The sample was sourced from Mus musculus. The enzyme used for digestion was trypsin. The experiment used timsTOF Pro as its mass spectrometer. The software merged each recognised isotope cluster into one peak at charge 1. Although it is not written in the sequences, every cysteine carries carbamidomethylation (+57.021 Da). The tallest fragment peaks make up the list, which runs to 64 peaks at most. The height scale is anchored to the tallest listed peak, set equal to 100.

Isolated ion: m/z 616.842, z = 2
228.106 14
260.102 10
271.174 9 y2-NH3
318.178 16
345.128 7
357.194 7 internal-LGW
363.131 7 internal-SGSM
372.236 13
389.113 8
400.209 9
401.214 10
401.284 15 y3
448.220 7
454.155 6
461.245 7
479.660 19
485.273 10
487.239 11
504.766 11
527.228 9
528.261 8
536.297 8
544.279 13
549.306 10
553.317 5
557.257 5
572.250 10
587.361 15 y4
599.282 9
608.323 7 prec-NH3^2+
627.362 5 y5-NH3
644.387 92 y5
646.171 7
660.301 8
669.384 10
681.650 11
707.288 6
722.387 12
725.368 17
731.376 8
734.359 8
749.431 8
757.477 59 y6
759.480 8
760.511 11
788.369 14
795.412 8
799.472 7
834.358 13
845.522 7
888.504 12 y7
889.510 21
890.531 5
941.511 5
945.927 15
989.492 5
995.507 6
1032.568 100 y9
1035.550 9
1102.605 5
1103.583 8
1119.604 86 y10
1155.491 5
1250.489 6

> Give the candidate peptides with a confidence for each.
1. ISGSMLGWLIR (secure)

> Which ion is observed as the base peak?
m/z 1032.568 is identified as y9, representing the last 9 residues (GSMLGWLIR), charge 1+.

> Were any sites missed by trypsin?
There are none.

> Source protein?
Bactericidal permeability-increasing protein (Bpi, Q67E05), residues 172 to 182.